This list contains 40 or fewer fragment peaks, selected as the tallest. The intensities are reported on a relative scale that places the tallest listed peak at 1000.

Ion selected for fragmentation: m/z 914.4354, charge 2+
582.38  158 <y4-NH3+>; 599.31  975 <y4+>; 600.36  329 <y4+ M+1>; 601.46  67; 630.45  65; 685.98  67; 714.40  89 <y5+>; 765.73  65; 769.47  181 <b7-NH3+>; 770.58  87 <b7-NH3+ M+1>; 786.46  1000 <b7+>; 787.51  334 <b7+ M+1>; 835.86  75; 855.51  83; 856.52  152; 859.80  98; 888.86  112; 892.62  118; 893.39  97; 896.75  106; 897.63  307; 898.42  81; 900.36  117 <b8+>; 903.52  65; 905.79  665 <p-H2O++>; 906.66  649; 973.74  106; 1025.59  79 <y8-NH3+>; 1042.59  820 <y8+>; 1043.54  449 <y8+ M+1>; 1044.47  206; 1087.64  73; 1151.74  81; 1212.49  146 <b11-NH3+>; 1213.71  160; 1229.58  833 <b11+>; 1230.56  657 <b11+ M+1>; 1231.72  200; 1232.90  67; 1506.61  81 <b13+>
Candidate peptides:
* RAENLSDNTLDNYFR | 0.90
Modifications: none
Calculated mass: 1826.8547 Da
Precursor mass error: +0.8 ppm
Bonds covered: 5 of 14
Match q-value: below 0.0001

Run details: Species in the dataset: Bathymodiolus thermophilus and Bathymodiolus azoricus. Recorded for this sample: material: gill tissue. enzyme=trypsin. The fragment scans are low resolution (about ±0.5 m/z).